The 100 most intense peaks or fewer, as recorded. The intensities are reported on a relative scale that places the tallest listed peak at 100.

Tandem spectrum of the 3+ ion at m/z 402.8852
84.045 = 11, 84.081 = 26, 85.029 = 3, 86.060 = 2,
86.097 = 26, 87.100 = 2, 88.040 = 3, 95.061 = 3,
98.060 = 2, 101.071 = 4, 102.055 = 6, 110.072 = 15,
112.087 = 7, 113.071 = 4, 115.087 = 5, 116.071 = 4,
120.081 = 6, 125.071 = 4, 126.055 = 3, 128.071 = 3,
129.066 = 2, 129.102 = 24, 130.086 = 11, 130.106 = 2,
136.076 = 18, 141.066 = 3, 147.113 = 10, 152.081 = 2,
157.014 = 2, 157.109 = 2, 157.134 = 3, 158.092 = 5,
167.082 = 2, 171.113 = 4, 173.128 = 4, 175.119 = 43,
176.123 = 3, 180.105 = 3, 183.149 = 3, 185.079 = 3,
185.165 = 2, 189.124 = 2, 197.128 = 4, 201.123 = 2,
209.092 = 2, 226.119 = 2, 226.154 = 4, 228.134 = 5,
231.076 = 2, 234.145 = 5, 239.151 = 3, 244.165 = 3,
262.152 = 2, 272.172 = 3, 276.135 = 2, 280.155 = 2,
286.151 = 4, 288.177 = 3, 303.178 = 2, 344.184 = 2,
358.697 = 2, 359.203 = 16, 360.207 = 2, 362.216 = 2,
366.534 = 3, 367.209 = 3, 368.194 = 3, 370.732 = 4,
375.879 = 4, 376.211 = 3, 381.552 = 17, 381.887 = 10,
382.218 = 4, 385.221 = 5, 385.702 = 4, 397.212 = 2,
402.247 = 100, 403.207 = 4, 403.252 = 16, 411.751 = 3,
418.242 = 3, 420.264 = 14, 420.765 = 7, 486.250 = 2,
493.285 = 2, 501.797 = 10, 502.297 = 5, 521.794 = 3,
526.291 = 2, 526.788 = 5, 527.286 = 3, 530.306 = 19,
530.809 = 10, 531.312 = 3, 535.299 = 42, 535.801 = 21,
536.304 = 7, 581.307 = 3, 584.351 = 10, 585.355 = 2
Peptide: M[+15.9949]GYVRPKPSR
Confidence: 0.99
Also possible: none
PTMs: oxidation on M1 | Molecular formula: C52H87N17O14S | Matched intensity: 35% | Bonds covered: 8 of 9 | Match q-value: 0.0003 | From protein: Uncharacterized protein YGR237C (YGR237C, P50089) | Residues: 609-618 | Measured neutral mass: 1205.634 Da
Interpreted peaks:
- y1, 175.119
- y2, 262.152
- y3, 359.203
- y3^2, 180.105
- y5, 584.351
- y6^2, 370.732
- y7^2, 420.264
- y8^2, 501.797
- y9^2, 530.306
- y1-H2O, 157.109
- y1-NH3, 158.092
- y6-NH3^2, 362.216
- y7-NH3^2, 411.751
- y8-NH3^2, 493.285
- y9-NH3^2, 521.794
- b2-CH4SO, 141.066
- precursor-CH4SO^3, 381.552
- precursor-NH3^3, 397.212
- immonium K-NH3, 84.081
- immonium R-NH3, 112.087
- immonium Y, 136.076
- y1+i, 176.123
- y3+i, 360.207
- precursor-CH4SO^3+i, 381.887
- precursor-CH4SO^3+2i, 382.218
- y7^2+i, 420.765
- y8^2+i, 502.297
- y9^2+i, 530.809
- y9^2+2i, 531.312
- y5+i, 585.355

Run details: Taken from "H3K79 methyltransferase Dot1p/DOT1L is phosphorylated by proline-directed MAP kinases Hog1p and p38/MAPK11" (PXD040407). The sample analysed here came from Saccharomyces cerevisiae. The sample: material: purified Dot1p protein (gel band). The enzyme used for digestion was trypsin. The experiment used Q Exactive HF as its mass spectrometer.